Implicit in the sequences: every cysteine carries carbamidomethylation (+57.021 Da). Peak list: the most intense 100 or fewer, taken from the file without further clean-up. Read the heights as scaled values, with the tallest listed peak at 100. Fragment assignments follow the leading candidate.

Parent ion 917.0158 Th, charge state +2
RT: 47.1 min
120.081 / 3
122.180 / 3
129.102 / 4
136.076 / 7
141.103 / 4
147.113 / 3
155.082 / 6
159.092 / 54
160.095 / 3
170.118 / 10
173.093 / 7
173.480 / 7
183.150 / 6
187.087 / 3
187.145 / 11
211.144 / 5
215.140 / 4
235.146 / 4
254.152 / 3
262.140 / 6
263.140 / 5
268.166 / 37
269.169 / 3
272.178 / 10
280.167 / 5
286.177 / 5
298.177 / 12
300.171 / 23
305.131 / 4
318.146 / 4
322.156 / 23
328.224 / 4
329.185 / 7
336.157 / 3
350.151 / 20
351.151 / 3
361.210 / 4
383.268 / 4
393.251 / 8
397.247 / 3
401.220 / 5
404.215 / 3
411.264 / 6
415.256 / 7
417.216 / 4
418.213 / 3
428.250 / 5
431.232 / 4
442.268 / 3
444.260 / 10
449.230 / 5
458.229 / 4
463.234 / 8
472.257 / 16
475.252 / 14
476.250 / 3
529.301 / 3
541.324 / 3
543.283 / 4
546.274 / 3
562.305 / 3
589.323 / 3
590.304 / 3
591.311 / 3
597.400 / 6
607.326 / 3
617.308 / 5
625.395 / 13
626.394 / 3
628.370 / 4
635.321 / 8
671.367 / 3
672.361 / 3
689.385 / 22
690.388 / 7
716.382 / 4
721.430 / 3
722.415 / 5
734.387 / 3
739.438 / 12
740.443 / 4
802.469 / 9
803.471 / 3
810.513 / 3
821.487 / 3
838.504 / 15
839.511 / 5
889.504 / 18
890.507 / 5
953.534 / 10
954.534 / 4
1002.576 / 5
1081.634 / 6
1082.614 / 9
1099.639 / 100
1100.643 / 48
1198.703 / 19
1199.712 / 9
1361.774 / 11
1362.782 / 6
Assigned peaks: y(1) = 147.113, y(2) = 262.140, y(3) = 361.210, y(4) = 475.252, y(5) = 689.385, y(6) = 802.469, y(7) = 889.504, y(9) = 1099.639, y(10) = 1198.703, y(11) = 1361.774, b(2) = 173.093, b(3) = 286.177, b(4) = 472.257, b(5) = 635.321, b(6) = 734.387, y(1)-H2O = 129.102, y(4)-NH3 = 458.229, y(5)-NH3 = 672.361, y(9)-H2O = 1081.634, y(9)-NH3 = 1082.614, y(9)-H2O 2+ = 541.324, b(2)-H2O = 155.082, b(3)-H2O = 268.166, b(5)-H2O = 617.308, b(6)-H2O = 716.382, a(4) = 444.260, a(5) = 607.326, PL-CO internal = 183.150, TL-CO internal = 187.145, PL internal = 211.144, TL internal = 215.140, YV-CO internal = 235.146, YV internal = 263.140, LW-CO internal = 272.178, PLS-H2O internal = 280.167, PLS internal = 298.177, LW internal = 300.171, WY-CO internal = 322.156, LK(hib) internal = 328.224, K(hib)N internal = 329.185, WY internal = 350.151, VPLS internal = 397.247, TLW internal = 401.220, PLSL internal = 411.264, SLK(hib) internal = 415.256, K(hib)NV internal = 428.250, LK(hib)N internal = 442.268, LWY internal = 463.234, SLK(hib)N internal = 529.301, K(hib)NVD internal = 543.283, WYVP internal = 546.274, LWYV internal = 562.305, PLSLK(hib) internal = 625.395, PLSLK(hib)N internal = 739.438, Y immonium = 136.076, W immonium = 159.092, W immonium 13C = 160.095, b(3)-H2O 13C = 269.169, WY internal 13C = 351.151, y(4) 13C = 476.250, PLSLK(hib) internal 13C = 626.394, y(5) 13C = 690.388, PLSLK(hib)N internal 13C = 740.443, y(6) 13C = 803.471, y(7) 13C = 890.507, y(9) 13C = 1100.643, y(10) 13C = 1199.712, y(11) 13C = 1362.782
Plausible peptides: {"ATLWYVPLSLK(hib)NVDK": 0.90}
Mods: hydroxyisobutyrylation on K11
Chemical formula: C87H137N19O24
Monoisotopic mass: 1832.0084 Da
Mass error: +4.7 ppm
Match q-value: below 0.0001
Protein: Cytosolic acyl coenzyme A thioester hydrolase (Acot7, Q91V12)
Residues: 159-173
Residues the ladder does not order: A1-T2, P7-L8

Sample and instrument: This one is from Mus musculus. Peptides were produced with trypsin as the protease. Precursors were fragmented using HCD; instrument: Q Exactive Plus.